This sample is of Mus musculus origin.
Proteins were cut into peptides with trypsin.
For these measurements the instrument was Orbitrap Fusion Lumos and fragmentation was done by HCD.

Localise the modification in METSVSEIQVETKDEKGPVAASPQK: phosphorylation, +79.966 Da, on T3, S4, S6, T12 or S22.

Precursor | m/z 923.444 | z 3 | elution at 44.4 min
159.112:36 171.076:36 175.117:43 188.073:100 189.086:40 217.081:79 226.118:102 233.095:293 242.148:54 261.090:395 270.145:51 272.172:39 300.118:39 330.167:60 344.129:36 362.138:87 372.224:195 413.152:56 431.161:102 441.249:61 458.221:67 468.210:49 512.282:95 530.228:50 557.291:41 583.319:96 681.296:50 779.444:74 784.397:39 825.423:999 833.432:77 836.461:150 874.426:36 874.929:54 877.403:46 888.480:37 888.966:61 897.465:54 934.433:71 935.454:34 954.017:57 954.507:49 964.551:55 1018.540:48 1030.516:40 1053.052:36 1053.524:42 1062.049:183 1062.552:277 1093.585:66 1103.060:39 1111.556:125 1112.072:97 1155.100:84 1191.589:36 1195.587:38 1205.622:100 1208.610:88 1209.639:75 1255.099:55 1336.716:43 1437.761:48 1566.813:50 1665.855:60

It sits on S22: METSVSEIQVETKDEKGPVAAS(ph)PQK. The evidence from y6 at 681.296, y9 at 934.433 and y10 at 1062.552 fits S22 and not T12. Modification at S22 explains y6 at 681.296, y9 at 934.433 and y10 at 1062.552; modification at S6 does not. ion(s): y6 at 681.296, b8 at 877.403 and y9 at 934.433 | fits: S22 | does not fit: S4.

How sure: high, 99%
Marked peaks:
| m/z | ion |
|---|---|
| 372.224 | y3 |
| 681.296 | y6 |
| 934.433 | y9 |
| 1062.552 | y10 |
| 1191.589 | y11 |
| 261.090 | b2 |
| 362.138 | b3 |
| 877.403 | b8 |
| 441.249 | y4-H3PO4 |
| 512.282 | y5-H3PO4 |
| 583.319 | y6-H3PO4 |
| 779.444 | y8-H3PO4 |
| 836.461 | y9-H3PO4 |
| 964.551 | y10-H3PO4 |
| 1093.585 | y11-H3PO4 |
| 1208.610 | y12-H3PO4 |
| 1336.716 | y13-H3PO4 |
| 1437.761 | y14-H3PO4 |
| 1566.813 | y15-H3PO4 |
| 1665.855 | y16-H3PO4 |
| 833.432 | y16-H3PO4++ |
| 897.465 | y17-H3PO4++ |
| 954.017 | y18-H3PO4++ |
| 1018.540 | y19-H3PO4++ |
| 1062.049 | y20-H3PO4++ |
| 1155.100 | y22-H3PO4++ |
| 1195.587 | y22-NH3++ |
| 1205.622 | y23-H3PO4++ |
| 344.129 | b3-H2O |
| 431.161 | b4-H2O |
| 530.228 | b5-H2O |
| 233.095 | a2 |
| 171.076 | int TS-H2O |
| 189.086 | int TS |
| 217.081 | int SE |
| 226.118 | int PQ |
| 242.148 | int IQ |
| 330.167 | int SEI |
| 458.221 | int SEIQ |